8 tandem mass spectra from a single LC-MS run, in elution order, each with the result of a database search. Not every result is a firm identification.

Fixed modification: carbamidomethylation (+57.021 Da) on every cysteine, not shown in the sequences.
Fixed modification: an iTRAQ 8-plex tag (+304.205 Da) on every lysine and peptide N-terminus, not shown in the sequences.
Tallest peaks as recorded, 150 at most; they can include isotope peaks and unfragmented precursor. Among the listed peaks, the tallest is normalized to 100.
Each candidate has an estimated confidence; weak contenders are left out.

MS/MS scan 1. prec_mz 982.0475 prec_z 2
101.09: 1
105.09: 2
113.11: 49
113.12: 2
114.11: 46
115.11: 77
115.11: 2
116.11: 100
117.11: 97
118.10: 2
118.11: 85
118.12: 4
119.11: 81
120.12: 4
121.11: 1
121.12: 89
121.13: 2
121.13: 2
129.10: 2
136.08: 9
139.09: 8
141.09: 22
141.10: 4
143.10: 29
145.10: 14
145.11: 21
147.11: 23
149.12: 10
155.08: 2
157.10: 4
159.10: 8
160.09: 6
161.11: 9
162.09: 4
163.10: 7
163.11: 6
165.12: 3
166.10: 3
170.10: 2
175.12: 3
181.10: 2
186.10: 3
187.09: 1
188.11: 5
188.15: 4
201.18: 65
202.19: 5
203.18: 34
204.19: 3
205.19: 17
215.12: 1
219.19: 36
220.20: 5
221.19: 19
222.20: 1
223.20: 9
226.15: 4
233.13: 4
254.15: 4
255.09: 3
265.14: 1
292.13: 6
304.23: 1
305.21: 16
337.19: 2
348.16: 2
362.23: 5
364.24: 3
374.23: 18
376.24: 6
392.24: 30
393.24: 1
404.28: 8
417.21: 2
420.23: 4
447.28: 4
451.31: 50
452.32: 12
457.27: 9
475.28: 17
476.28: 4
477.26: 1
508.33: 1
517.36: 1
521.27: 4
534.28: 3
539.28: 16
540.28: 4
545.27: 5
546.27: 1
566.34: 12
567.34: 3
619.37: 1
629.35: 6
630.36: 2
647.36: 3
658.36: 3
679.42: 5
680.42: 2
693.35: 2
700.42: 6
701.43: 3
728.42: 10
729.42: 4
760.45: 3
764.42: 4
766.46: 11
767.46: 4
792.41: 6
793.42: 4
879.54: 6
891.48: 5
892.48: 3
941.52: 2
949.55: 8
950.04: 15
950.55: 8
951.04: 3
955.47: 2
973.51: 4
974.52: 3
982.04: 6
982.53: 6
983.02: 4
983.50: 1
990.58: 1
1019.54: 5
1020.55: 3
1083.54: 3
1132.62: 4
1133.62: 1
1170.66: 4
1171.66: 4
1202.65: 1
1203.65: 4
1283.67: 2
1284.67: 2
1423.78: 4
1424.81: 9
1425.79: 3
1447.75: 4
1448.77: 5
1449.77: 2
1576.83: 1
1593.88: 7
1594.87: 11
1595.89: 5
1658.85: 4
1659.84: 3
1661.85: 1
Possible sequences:
1. SM(+15.99)PGVYQLSIDK picked at isotope +1, probability 0.99
From protein: Delta-aminolevulinic acid dehydratase (hemB, B0JQT0)
Measured neutral mass: 1962.080 Da (M+1 peak)
Matched peaks: 451.31 y1, 566.34 y2, 679.42 y3, 766.46 y4, 879.54 y5, 1170.66 y7, 392.24 b1, 539.28 b2, 693.35 b4, 792.41 b5, 955.47 b6, 1083.54 b7, 990.58 y6-NH3, 475.28 b2-CH4SO, 521.27 b2-H2O, 629.35 b4-CH4SO, 728.42 b5-CH4SO, 891.48 b6-CH4SO, 1019.54 b7-CH4SO, 1132.62 b8-CH4SO, 364.24 a1, 764.42 a5, 254.15 internal PGV, 417.21 internal PGVY, 545.27 internal PGVYQ, 136.08 imm Y, 305.21 whole tag, 113.11 reporter ion, 113.12 reporter ion, 114.11 reporter ion, 115.11 reporter ion, 115.11 reporter ion, 116.11 reporter ion, 117.11 reporter ion, 118.10 reporter ion, 118.11 reporter ion, 118.12 reporter ion, 119.11 reporter ion, 120.12 reporter ion, 121.11 reporter ion, 121.12 reporter ion, 393.24 b1+i, 452.32 y1+i, 476.28 b2-CH4SO+i, 540.28 b2+i, 546.27 internal PGVYQ+i, 567.34 y2+i, 630.36 b4-CH4SO+i, 729.42 b5-CH4SO+i, 767.46 y4+i, 793.42 b5+i, 892.48 b6-CH4SO+i, 1020.55 b7-CH4SO+i, 1133.62 b8-CH4SO+i, 1171.66 y7+i

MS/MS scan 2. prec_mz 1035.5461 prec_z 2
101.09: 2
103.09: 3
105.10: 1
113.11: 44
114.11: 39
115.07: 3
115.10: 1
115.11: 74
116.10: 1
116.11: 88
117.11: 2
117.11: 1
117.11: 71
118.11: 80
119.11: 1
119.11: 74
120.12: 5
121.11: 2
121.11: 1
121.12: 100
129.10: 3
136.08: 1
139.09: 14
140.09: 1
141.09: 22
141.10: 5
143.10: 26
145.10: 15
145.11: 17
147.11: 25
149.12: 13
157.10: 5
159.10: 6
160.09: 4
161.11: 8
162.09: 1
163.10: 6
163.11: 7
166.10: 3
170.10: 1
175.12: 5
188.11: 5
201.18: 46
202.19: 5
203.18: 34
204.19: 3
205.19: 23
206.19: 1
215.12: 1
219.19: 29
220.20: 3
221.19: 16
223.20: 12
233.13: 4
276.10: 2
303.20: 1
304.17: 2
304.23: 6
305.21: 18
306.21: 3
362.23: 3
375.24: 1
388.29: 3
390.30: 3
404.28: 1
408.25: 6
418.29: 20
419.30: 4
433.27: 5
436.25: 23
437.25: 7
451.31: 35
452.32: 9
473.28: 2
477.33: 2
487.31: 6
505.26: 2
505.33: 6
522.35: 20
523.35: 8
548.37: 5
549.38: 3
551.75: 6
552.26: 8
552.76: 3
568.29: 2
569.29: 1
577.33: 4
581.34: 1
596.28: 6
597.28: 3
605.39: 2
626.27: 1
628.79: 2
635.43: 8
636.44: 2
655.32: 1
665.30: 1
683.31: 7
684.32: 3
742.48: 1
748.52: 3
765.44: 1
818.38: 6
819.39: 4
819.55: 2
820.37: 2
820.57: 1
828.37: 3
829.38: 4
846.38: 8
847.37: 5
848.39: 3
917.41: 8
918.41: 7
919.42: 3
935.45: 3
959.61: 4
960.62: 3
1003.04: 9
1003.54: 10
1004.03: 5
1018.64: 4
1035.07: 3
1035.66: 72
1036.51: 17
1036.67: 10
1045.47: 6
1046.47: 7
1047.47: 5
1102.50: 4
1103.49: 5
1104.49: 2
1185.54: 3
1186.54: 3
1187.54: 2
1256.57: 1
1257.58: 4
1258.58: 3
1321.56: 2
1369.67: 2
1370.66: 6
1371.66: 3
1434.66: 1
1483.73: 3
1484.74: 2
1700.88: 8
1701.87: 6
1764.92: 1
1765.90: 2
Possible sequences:
1. MCSYAQGM(+15.99)ALIAK picked at isotope +2, probability 0.99
From protein: 6-phosphogluconate dehydrogenase, decarboxylating (MAE_15220, B0JV10)
Measured neutral mass: 2069.078 Da (M+2 peak)
Matched peaks: 451.31 y1, 522.35 y2, 635.43 y3, 748.52 y4, 819.55 y5, 436.25 b1, 596.28 b2, 683.31 b3, 846.38 b4, 917.41 b5, 1045.47 b6, 959.61 y7-CH4SO, 665.30 b3-H2O, 1256.57 b9-CH4SO, 408.25 a1, 568.29 a2, 655.32 a3, 818.38 a4, 276.10 internal GM(+15.99)A, 136.08 imm Y, 305.21 whole tag, 113.11 reporter ion, 114.11 reporter ion, 115.11 reporter ion, 116.10 reporter ion, 116.11 reporter ion, 117.11 reporter ion, 117.11 reporter ion, 117.11 reporter ion, 118.11 reporter ion, 119.11 reporter ion, 119.11 reporter ion, 120.12 reporter ion, 121.11 reporter ion, 121.11 reporter ion, 121.12 reporter ion, 306.21 whole tag+i, 437.25 b1+i, 452.32 y1+i, 523.35 y2+i, 569.29 a2+i, 597.28 b2+i, 636.44 y3+i, 684.32 b3+i, 847.37 b4+i, 918.41 b5+i, 919.42 b5+2i, 960.62 y7-CH4SO+i, 1046.47 b6+i, 1047.47 b6+2i, 1257.58 b9-CH4SO+i, 1258.58 b9-CH4SO+2i

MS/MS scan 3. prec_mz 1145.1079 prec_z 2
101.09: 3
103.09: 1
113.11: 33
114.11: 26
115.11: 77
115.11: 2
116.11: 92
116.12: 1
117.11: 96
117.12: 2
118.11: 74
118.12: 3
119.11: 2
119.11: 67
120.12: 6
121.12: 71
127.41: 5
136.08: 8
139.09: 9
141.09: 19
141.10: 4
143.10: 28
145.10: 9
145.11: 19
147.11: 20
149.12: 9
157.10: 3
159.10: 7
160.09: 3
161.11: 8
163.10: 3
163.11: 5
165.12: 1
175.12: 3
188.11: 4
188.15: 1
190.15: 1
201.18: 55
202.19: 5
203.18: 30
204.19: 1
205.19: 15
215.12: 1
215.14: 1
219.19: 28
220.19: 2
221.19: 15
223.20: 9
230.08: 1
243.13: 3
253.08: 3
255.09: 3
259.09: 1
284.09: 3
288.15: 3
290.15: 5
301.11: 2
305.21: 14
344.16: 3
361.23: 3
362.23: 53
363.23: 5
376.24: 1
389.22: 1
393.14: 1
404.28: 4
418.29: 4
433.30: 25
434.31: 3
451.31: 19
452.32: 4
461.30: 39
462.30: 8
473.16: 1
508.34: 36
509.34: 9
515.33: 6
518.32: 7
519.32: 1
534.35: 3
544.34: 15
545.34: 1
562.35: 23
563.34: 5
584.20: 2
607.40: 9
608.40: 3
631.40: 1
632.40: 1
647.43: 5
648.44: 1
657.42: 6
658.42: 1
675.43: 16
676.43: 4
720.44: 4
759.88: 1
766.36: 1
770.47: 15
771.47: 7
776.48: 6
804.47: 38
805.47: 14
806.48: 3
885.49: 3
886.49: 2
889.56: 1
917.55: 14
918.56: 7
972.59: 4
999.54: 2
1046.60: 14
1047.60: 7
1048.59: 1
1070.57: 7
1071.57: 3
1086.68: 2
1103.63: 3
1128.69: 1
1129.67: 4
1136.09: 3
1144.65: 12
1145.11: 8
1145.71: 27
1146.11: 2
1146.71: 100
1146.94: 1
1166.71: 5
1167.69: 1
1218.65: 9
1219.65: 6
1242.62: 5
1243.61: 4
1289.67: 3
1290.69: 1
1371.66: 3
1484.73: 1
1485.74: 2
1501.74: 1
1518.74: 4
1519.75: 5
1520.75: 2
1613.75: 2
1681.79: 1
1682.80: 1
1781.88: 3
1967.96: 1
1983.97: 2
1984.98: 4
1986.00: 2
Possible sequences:
1. GVTLELEGDANDYVGK picked at isotope +1, probability 0.99
From protein: NADH-dependent glutamate synthase large subunit (gltB, B0JQB9)
Measured neutral mass: 2288.201 Da (M+1 peak)
Matched peaks: 451.31 y1, 508.34 y2, 607.40 y3, 770.47 y4, 885.49 y5, 999.54 y6, 1070.57 y7, 1242.62 y9, 1371.66 y10, 1484.73 y11, 362.23 b1, 461.30 b2, 562.35 b3, 675.43 b4, 804.47 b5, 917.55 b6, 1046.60 b7, 1103.63 b8, 1218.65 b9, 1289.67 b10, 1518.74 b12, 544.34 b3-H2O, 657.42 b4-H2O, 1501.74 b12-NH3, 433.30 a2, 534.35 a3, 647.43 a4, 776.48 a5, 889.56 a6, 1136.09 prec-NH3^2, 157.10 internal VG, 215.14 internal TL, 230.08 internal ND, 243.13 internal LE, 301.11 internal DAN, 393.14 internal NDY, 136.08 imm Y, 305.21 whole tag, 113.11 reporter ion, 114.11 reporter ion, 115.11 reporter ion, 115.11 reporter ion, 116.11 reporter ion, 116.12 reporter ion, 117.11 reporter ion, 117.12 reporter ion, 118.11 reporter ion, 118.12 reporter ion, 119.11 reporter ion, 119.11 reporter ion, 120.12 reporter ion, 121.12 reporter ion, 363.23 b1+i, 434.31 a2+i, 452.32 y1+i, 462.30 b2+i, 509.34 y2+i, 545.34 b3-H2O+i, 608.40 y3+i, 648.44 a4+i, 658.42 b4-H2O+i, 676.43 b4+i, 771.47 y4+i, 805.47 b5+i, 806.48 b5+2i, 886.49 y5+i, 918.56 b6+i, 1047.60 b7+i, 1071.57 y7+i, 1219.65 b9+i, 1485.74 y11+i, 1519.75 b12+i, 1520.75 b12+2i

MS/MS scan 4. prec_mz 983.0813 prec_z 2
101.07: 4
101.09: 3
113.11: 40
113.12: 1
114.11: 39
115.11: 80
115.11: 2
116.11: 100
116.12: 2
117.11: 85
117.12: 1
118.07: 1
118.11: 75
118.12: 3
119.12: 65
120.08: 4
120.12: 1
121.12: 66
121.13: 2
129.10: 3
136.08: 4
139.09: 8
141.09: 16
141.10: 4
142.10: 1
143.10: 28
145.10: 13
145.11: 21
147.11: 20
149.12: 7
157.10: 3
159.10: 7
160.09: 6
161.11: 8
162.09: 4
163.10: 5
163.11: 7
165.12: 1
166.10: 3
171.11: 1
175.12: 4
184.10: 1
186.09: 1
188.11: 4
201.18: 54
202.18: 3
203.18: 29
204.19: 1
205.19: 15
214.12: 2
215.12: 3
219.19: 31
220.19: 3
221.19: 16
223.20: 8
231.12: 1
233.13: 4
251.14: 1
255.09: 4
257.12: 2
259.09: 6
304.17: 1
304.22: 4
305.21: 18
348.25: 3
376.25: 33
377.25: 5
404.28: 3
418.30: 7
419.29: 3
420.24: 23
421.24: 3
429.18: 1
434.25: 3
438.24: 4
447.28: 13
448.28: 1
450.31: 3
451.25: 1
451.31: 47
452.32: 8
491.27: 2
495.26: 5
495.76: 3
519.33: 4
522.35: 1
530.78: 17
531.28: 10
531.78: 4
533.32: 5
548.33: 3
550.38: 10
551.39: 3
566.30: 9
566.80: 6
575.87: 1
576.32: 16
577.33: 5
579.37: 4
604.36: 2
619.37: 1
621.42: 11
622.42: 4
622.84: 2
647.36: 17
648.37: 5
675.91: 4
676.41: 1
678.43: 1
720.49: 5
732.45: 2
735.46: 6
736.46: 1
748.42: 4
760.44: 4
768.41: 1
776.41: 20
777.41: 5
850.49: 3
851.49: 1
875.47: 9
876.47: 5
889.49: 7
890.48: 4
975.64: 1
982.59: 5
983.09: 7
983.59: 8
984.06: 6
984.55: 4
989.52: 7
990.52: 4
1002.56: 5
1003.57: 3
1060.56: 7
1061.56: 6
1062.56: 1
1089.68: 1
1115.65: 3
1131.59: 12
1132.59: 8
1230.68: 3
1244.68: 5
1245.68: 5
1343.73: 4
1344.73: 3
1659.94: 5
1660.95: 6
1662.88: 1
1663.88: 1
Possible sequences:
1. AAEAEVNAALVAVK picked at isotope +1, probability 0.99
From protein: ABC-transporter DevB family protein (MAE_21220, B0JFT9)
Measured neutral mass: 1964.148 Da (M+1 peak)
Matched peaks: 451.31 y1, 550.38 y2, 621.42 y3, 720.49 y4, 975.64 y7, 1089.68 y8, 376.25 b1, 447.28 b2, 576.32 b3, 647.36 b4, 776.41 b5, 875.47 b6, 989.52 b7, 1060.56 b8, 1131.59 b9, 1244.68 b10, 1343.73 b11, 348.25 a1, 419.29 a2, 548.33 a3, 619.37 a4, 982.59 prec^2, 257.12 internal NAA, 305.21 whole tag, 113.11 reporter ion, 113.12 reporter ion, 114.11 reporter ion, 115.11 reporter ion, 115.11 reporter ion, 116.11 reporter ion, 116.12 reporter ion, 117.11 reporter ion, 117.12 reporter ion, 118.11 reporter ion, 118.12 reporter ion, 119.12 reporter ion, 120.12 reporter ion, 121.12 reporter ion, 377.25 b1+i, 448.28 b2+i, 452.32 y1+i, 551.39 y2+i, 577.33 b3+i, 622.42 y3+i, 777.41 b5+i, 876.47 b6+i, 983.09 prec^2+i, 983.59 prec^2+2i, 990.52 b7+i, 1061.56 b8+i, 1062.56 b8+2i, 1132.59 b9+i, 1245.68 b10+i, 1344.73 b11+i

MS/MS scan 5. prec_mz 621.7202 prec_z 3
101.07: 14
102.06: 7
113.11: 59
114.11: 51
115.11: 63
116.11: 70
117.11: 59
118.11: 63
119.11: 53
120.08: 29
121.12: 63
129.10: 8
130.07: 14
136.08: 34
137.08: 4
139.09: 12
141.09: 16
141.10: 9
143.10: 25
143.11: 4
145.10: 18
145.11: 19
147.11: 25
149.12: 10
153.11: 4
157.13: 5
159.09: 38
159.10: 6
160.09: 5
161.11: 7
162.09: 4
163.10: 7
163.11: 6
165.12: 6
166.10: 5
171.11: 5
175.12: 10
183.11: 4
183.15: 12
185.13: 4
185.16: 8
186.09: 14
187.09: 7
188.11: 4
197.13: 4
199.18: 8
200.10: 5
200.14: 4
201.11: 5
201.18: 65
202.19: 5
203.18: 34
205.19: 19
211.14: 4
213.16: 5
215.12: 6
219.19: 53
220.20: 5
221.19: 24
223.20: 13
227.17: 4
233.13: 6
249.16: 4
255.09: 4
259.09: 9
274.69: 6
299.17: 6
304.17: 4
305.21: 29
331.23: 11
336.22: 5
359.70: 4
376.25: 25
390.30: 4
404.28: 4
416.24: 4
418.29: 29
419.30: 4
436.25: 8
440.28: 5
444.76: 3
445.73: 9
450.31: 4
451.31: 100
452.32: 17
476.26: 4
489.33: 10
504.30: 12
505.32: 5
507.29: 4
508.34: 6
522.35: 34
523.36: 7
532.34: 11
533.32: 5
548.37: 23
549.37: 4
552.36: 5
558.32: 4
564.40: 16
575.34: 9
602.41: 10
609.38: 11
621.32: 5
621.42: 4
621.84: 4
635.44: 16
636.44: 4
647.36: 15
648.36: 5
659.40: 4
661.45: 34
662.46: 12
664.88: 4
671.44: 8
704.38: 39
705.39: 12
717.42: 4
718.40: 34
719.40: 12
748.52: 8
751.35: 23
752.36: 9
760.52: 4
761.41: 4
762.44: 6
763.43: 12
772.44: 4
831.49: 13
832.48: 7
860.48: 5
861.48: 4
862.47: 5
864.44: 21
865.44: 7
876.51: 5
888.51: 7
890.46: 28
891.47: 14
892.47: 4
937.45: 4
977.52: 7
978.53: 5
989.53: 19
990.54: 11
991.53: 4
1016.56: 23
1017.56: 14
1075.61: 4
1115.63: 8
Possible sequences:
1. IN(+0.98)NALGQVLLAK, probability 0.55
2. INN(+0.98)ALGQVLLAK, probability 0.45
The doubt is over which residue is modified.
From protein: Tryptophan synthase beta chain (trpB, B0JWC0)
Measured neutral mass: 1862.139 Da
Matched peaks under the best match: 451.31 y1, 522.35 y2, 635.44 y3, 748.52 y4, 418.29 b1, 533.32 b2, 647.36 b3, 718.40 b4, 831.49 b5, 888.51 b6, 1016.56 b7, 1115.63 b8, 390.30 a1, 505.32 a2, 299.17 internal NAL, 101.07 imm Q, 305.21 whole tag, 113.11 reporter ion, 114.11 reporter ion, 115.11 reporter ion, 116.11 reporter ion, 117.11 reporter ion, 118.11 reporter ion, 119.11 reporter ion, 121.12 reporter ion, 419.30 b1+i, 452.32 y1+i, 523.36 y2+i, 636.44 y3+i, 648.36 b3+i, 719.40 b4+i, 832.48 b5+i, 1017.56 b7+i

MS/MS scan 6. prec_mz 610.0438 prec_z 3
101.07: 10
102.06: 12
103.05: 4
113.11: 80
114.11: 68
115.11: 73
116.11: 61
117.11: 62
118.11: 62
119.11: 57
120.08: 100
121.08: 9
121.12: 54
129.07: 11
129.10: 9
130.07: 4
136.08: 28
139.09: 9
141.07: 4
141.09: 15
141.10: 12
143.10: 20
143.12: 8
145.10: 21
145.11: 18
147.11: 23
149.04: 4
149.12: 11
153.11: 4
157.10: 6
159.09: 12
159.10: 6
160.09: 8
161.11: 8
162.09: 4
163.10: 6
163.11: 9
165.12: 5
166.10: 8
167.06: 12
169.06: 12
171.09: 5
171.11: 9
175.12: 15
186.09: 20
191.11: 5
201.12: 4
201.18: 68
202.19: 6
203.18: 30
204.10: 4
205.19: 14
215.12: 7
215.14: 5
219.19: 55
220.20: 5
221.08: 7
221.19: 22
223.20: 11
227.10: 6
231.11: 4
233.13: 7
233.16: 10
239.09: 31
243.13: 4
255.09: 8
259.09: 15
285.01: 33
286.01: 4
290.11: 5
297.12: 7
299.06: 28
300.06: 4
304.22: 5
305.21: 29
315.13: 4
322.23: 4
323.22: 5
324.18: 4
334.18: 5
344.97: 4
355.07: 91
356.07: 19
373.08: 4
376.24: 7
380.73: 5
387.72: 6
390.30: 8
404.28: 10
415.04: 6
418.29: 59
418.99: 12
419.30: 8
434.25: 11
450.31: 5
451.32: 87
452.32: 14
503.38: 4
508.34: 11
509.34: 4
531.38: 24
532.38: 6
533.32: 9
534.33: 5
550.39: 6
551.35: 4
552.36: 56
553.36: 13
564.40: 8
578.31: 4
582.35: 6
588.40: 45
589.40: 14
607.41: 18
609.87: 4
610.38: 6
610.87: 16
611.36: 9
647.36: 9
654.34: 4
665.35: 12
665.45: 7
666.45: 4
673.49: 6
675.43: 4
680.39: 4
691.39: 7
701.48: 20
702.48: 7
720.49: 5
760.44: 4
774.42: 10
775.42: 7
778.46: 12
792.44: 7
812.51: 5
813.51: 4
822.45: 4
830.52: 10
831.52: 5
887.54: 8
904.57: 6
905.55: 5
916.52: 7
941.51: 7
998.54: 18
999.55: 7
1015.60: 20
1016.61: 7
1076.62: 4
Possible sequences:
1. LIGIEGQFITK picked at isotope +1, probability 0.99
From protein: Alanine--tRNA ligase (alaS, B0JI84)
Measured neutral mass: 1827.110 Da (M+1 peak)
Matched peaks: 451.32 y1, 552.36 y2, 665.45 y3, 812.51 y4, 418.29 b1, 531.38 b2, 588.40 b3, 701.48 b4, 830.52 b5, 887.54 b6, 1015.60 b7, 390.30 a1, 503.38 a2, 673.49 a4, 297.12 internal EGQ-H2O, 315.13 internal EGQ, 101.07 imm Q, 102.06 imm E, 305.21 whole tag, 113.11 reporter ion, 114.11 reporter ion, 115.11 reporter ion, 116.11 reporter ion, 117.11 reporter ion, 118.11 reporter ion, 119.11 reporter ion, 121.12 reporter ion, 419.30 b1+i, 452.32 y1+i, 532.38 b2+i, 553.36 y2+i, 589.40 b3+i, 813.51 y4+i, 831.52 b5+i, 1016.61 b7+i

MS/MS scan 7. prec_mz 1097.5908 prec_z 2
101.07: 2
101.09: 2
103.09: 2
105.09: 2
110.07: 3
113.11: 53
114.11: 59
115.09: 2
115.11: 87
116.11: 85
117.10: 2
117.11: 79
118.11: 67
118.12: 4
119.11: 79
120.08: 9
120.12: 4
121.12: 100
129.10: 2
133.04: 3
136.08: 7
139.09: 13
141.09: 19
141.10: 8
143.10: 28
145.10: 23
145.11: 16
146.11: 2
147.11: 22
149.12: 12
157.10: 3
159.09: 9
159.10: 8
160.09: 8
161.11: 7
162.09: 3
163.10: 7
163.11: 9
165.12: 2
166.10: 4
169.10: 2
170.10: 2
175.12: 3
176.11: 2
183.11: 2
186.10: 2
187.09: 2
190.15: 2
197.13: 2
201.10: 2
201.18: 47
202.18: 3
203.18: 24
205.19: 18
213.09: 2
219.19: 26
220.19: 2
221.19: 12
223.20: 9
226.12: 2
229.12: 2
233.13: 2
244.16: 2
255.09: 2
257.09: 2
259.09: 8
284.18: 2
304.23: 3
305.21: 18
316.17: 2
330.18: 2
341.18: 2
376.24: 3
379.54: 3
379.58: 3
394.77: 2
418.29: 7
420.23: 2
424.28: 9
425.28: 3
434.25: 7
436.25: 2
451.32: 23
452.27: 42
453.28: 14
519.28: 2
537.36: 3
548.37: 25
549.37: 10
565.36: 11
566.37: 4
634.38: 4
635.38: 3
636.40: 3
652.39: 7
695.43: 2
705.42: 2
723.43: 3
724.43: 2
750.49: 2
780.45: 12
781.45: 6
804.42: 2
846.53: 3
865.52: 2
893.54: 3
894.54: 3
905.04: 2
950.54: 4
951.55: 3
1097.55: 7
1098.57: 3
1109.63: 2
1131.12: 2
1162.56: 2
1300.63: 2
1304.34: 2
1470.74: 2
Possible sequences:
1. FLSAGIGWGGSCFPK picked at isotope +2, probability 0.99
From protein: UDP-glucose 6-dehydrogenase (MAE_18150, B0JWF7)
Measured neutral mass: 2193.167 Da (M+2 peak)
Matched peaks: 451.32 y1, 548.37 y2, 695.43 y3, 452.27 b1, 565.36 b2, 652.39 b3, 723.43 b4, 780.45 b5, 893.54 b6, 634.38 b3-H2O, 705.42 b4-H2O, 424.28 a1, 537.36 a2, 133.04 imm C(cam), 159.09 imm W, 305.21 whole tag, 113.11 reporter ion, 114.11 reporter ion, 115.11 reporter ion, 116.11 reporter ion, 117.10 reporter ion, 117.11 reporter ion, 118.11 reporter ion, 118.12 reporter ion, 119.11 reporter ion, 120.12 reporter ion, 121.12 reporter ion, 425.28 a1+i, 453.28 b1+i, 549.37 y2+i, 566.37 b2+i, 635.38 b3-H2O+i, 724.43 b4+i, 894.54 b6+i

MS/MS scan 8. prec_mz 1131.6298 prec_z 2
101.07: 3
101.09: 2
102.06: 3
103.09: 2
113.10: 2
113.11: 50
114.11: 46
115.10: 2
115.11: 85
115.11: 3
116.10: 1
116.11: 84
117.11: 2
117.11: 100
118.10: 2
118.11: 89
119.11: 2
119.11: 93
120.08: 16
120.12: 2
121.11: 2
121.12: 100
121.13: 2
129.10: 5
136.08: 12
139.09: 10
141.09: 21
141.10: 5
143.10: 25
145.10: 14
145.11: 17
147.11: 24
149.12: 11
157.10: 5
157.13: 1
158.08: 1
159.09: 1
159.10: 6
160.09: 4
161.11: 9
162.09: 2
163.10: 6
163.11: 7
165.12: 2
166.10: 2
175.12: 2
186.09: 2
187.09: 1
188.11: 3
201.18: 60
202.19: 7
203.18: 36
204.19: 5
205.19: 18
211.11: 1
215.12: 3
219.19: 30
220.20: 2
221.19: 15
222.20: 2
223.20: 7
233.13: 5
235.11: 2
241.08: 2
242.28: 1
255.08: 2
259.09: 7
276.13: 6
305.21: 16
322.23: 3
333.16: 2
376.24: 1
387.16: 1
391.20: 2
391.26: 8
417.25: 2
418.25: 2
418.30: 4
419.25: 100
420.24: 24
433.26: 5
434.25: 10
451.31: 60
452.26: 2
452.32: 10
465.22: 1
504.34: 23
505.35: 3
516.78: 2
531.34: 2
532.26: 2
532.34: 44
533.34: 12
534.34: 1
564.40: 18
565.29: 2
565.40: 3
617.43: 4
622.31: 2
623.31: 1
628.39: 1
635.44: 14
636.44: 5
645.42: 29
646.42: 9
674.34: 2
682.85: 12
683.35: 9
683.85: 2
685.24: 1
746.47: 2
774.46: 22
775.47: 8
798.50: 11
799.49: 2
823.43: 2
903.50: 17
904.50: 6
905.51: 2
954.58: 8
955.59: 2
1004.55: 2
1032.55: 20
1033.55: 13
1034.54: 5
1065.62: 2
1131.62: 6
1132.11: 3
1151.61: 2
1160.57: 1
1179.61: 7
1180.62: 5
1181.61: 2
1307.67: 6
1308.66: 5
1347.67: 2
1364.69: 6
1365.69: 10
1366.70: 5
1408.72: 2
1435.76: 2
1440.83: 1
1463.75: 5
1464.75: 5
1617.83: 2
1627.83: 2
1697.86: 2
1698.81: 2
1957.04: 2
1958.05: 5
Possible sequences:
1. NILEEEFQGVYALK picked at isotope +1, probability 0.99
From protein: Circadian clock oscillator protein KaiB (kaiB, B0JLH2)
Measured neutral mass: 2261.245 Da (M+1 peak)
Matched peaks: 451.31 y1, 564.40 y2, 635.44 y3, 798.50 y4, 954.58 y6, 419.25 b1, 532.34 b2, 645.42 b3, 774.46 b4, 903.50 b5, 1032.55 b6, 1179.61 b7, 1307.67 b8, 1364.69 b9, 1463.75 b10, 1697.86 b12, 1065.62 y7-NH3, 628.39 b3-NH3, 1347.67 b9-NH3, 391.26 a1, 504.34 a2, 617.43 a3, 746.47 a4, 1004.55 a6, 1435.76 a10, 129.10 internal GV-CO, 157.10 internal GV, 186.09 internal QG, 235.11 internal YA, 241.08 internal EE-H2O, 259.09 internal EE, 276.13 internal FQ, 333.16 internal FQG, 101.07 imm Q, 102.06 imm E, 136.08 imm Y, 305.21 whole tag, 113.11 reporter ion, 114.11 reporter ion, 115.11 reporter ion, 115.11 reporter ion, 116.11 reporter ion, 117.11 reporter ion, 117.11 reporter ion, 118.10 reporter ion, 118.11 reporter ion, 119.11 reporter ion, 119.11 reporter ion, 120.12 reporter ion, 121.11 reporter ion, 121.12 reporter ion, 452.32 y1+i, 505.35 a2+i, 533.34 b2+i, 534.34 b2+2i, 565.40 y2+i, 636.44 y3+i, 646.42 b3+i, 775.47 b4+i, 904.50 b5+i, 905.51 b5+2i, 955.59 y6+i, 1033.55 b6+i, 1308.66 b8+i, 1365.69 b9+i, 1366.70 b9+2i, 1464.75 b10+i

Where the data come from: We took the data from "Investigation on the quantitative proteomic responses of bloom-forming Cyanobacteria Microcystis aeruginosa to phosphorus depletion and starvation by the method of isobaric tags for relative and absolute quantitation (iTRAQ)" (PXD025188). The sample analysed here came from Microcystis aeruginosa. Sample details: strain: FACHB-905; material: cells; medium: BG-11 with varied phosphorus; time: 7 days; mixed conditions: phosphorus 5.4 mg/L (2 replicates), 0.054 mg/L (3 replicates), 0 mg/L (3 replicates); fraction: SCX fraction 5. Proteins were proteolysed with trypsin. MS/MS on Q Exactive HF, fragmentation by HCD.